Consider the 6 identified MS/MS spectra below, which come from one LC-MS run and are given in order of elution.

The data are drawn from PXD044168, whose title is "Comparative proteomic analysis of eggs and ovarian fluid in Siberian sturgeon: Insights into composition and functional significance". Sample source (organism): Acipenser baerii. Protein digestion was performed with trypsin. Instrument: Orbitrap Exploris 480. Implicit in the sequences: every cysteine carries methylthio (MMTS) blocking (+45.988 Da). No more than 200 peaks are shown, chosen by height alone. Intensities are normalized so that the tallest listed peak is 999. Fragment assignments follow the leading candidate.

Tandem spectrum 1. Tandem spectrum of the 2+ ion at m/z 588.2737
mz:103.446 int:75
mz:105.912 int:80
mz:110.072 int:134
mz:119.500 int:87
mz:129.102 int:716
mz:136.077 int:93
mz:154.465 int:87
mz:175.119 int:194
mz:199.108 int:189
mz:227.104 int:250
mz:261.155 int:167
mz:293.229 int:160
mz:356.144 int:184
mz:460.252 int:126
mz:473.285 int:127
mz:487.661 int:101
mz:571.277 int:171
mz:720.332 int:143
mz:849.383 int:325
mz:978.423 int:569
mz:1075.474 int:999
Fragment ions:
ion	m/z
y1-H2O	129.10
int. PE-CO	199.11
int. PE	227.10
y2	261.16
int. PEE	356.14
y4	460.25
y5-H2O	571.28
y6	720.33
y7	849.38
y8	978.42
y9	1075.47
Possible peptides:
#1 VPEEMEAQNK isolated at M+1 | 99%
Chemical formula: C48H79N13O19S | Explained intensity: 77% | Precursor neutral mass: 1174.533 Da (M+1 peak)

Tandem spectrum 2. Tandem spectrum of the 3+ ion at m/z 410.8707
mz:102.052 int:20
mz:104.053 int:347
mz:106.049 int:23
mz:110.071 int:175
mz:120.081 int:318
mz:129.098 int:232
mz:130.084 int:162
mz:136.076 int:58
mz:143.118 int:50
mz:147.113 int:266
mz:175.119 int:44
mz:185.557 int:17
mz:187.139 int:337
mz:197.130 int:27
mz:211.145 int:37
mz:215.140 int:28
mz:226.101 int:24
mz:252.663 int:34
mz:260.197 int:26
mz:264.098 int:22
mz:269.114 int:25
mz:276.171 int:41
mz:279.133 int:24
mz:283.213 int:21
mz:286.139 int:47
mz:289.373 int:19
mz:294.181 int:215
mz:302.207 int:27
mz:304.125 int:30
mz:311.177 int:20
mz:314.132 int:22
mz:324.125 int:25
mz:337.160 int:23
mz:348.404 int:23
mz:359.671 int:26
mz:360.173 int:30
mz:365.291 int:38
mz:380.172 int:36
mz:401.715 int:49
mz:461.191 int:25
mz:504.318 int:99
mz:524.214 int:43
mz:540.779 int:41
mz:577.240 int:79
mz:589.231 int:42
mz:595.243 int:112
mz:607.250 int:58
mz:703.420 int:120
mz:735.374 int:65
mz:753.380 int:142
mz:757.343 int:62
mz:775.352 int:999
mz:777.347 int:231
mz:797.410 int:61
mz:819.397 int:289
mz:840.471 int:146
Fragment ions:
ion	m/z
immonium M	104.05
immonium H	110.07
immonium F	120.08
y1-NH3	130.08
y1	147.11
y4²⁺	252.66
b4²⁺	264.10
y2-H2O	276.17
y2	294.18
int. HGAA	337.16
y4	504.32
y10-H2O²⁺	540.78
y7	703.42
y8	840.47
Possible peptides:
#1 MEEHGAAPIFK isolated at M+1 | 98%
Chemical formula: C55H84N14O16S | Explained intensity: 36% | Precursor neutral mass: 1229.590 Da (M+1 peak)

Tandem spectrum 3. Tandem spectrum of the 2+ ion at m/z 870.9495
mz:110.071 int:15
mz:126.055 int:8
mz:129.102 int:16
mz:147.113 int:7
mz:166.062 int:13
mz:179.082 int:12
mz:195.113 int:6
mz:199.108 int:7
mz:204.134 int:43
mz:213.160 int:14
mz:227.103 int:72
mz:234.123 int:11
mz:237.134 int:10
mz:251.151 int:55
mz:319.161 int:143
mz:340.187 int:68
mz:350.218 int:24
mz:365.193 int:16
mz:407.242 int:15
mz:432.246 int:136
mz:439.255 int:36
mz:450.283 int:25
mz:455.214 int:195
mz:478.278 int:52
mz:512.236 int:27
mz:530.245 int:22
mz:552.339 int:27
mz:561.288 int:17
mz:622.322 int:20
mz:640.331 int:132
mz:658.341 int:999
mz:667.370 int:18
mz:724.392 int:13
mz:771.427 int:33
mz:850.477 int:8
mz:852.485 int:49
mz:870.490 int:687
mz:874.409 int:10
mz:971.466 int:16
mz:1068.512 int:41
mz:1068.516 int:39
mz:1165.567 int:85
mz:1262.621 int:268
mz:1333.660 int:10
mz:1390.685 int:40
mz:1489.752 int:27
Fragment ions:
ion	m/z
immonium H	110.07
b2	251.15
b3	350.22
int. HVGA	365.19
b4	407.24
a5	450.28
b5	478.28
y8	874.41
y9	971.47
y10	1068.52
y11	1165.57
y12	1262.62
y13	1333.66
y14	1390.69
y15	1489.75
Possible peptides:
#1 IHVGAPPPPPPMSSAER isolated at M+1 | 90%
Chemical formula: C77H122N22O22S | Explained intensity: 19% | Precursor neutral mass: 1739.884 Da (M+1 peak)

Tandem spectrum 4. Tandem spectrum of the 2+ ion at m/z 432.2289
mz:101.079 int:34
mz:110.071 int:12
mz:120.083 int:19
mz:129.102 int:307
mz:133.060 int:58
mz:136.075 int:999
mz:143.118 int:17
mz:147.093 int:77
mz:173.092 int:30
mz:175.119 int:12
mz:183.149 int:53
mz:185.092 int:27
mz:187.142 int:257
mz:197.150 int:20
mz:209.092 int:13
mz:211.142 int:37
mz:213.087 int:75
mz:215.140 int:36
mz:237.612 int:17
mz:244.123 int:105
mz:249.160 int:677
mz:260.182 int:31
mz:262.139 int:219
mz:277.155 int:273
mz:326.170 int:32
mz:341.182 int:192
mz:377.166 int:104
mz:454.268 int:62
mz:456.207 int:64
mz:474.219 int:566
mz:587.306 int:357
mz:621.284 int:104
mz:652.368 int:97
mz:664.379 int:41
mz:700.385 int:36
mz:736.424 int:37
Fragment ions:
ion	m/z
immonium Y	136.08
int. LP-CO	183.15
int. PD-CO	185.09
int. LP	211.14
int. PD	213.09
y4²⁺	237.61
a2	249.16
y2	262.14
b2	277.16
int. LPD	326.17
int. PDK	341.18
y3	377.17
int. LPDK	454.27
y4-H2O	456.21
y4	474.22
y5	587.31
y6	700.39
Possible peptides:
#1 YLLPDKD | 99%
Chemical formula: C40H62N8O13 | Explained intensity: 74% | Precursor neutral mass: 862.443 Da

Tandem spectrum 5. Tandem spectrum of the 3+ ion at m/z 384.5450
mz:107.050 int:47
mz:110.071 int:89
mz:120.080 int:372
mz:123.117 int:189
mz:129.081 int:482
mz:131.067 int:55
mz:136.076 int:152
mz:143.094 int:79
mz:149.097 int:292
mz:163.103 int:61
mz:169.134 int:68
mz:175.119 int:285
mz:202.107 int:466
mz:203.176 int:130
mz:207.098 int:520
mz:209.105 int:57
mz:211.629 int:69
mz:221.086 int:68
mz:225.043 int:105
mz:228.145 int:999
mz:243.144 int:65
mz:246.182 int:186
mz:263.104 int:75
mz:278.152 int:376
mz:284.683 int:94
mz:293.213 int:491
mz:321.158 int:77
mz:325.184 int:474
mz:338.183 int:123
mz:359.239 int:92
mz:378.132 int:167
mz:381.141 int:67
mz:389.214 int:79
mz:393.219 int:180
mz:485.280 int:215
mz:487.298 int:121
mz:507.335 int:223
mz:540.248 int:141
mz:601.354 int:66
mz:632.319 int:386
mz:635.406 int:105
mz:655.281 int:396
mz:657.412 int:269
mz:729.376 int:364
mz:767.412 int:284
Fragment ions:
ion	m/z
immonium F	120.08
immonium Y	136.08
b3²⁺	163.10
y1	175.12
b4²⁺	211.63
b2	228.15
y2-NH3	321.16
y2	338.18
y4	632.32
y5	729.38
Possible peptides:
#1 RAPPPFFYR isolated at M+1 | 99%
Chemical formula: C57H79N15O11 | Explained intensity: 30% | Precursor neutral mass: 1150.613 Da (M+1 peak)

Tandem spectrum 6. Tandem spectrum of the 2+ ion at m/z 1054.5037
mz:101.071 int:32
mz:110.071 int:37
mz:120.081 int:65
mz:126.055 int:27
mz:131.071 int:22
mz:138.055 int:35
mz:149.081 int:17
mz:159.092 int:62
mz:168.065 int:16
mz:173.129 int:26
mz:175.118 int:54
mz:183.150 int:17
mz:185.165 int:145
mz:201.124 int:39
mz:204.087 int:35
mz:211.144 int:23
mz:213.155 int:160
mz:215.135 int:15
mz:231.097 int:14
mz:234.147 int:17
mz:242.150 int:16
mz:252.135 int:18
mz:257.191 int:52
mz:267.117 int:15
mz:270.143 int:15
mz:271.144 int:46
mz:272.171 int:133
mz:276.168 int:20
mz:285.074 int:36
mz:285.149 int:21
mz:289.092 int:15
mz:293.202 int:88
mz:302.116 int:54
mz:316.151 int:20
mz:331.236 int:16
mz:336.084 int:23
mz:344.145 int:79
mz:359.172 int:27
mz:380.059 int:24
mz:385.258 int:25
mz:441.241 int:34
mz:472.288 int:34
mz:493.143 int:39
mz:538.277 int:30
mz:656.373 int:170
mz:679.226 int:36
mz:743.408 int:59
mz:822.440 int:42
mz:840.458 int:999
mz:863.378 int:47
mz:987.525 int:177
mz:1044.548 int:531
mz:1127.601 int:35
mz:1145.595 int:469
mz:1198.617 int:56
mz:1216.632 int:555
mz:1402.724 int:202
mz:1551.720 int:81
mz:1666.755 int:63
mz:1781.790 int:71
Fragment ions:
ion	m/z
immonium F	120.08
immonium W	159.09
int. SL-CO	173.13
y1	175.12
int. LP-CO	183.15
a2	185.17
int. SL	201.12
int. LP	211.14
y2	272.17
int. CW	336.08
int. LDD	344.15
int. WAT	359.17
int. DDC	380.06
y3	385.26
y4	472.29
int. LDDC	493.14
b5-H2O	538.28
y6	656.37
y7	743.41
y8-H2O	822.44
y8	840.46
y9	987.53
y10	1044.55
y11-H2O	1127.60
y11	1145.60
y12-H2O	1198.62
y12	1216.63
y13	1402.72
y14	1551.72
y15	1666.76
y16	1781.79
Possible peptides:
#1 LVLDDCWATGFPSPSSLPR isolated at M+1 | 99%
Chemical formula: C94H143N23O28S2 | Explained intensity: 82% | Precursor neutral mass: 2106.993 Da (M+1 peak)